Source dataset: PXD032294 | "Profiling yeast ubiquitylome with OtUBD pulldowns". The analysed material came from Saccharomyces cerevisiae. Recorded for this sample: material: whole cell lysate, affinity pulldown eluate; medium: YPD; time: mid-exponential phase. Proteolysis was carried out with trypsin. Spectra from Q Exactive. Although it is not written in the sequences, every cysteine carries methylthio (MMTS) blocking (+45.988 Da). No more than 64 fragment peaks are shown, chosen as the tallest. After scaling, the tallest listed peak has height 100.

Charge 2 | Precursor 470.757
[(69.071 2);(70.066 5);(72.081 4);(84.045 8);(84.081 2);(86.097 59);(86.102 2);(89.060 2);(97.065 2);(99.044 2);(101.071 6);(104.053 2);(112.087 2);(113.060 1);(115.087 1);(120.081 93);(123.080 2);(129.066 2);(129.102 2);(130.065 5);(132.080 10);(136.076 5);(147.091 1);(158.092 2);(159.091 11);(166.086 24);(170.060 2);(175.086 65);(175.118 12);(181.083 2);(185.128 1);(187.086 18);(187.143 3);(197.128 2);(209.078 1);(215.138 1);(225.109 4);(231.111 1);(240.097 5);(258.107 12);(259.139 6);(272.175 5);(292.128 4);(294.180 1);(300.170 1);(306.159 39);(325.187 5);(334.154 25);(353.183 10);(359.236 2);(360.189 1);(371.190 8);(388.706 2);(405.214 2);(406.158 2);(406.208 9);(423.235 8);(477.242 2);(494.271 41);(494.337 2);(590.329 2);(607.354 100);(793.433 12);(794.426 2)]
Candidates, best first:
1. FWLAFTR, probability 99%
Modifications: none | Elemental formula: C48H65N11O9 | Bonds covered: 5 of 6 | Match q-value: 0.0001 | Protein's organism: Saccharomyces cerevisiae | Order not fixed by the main ion series: F5-T6
Fragment assignments: 175.118 -> y1, 423.235 -> y3, 494.271 -> y4, 607.354 -> y5, 793.433 -> y6, 334.154 -> b2, 158.092 -> y1-NH3, 259.139 -> y2-NH3, 406.208 -> y3-NH3, 477.242 -> y4-NH3, 590.329 -> y5-NH3, 388.706 -> y6-NH3 2+, 306.159 -> a2, 185.128 -> internal LA, 272.175 -> internal WL-CO, 300.170 -> internal WL, 86.097 -> immonium L/I, 112.087 -> immonium R-NH3, 120.081 -> immonium F, 159.091 -> immonium W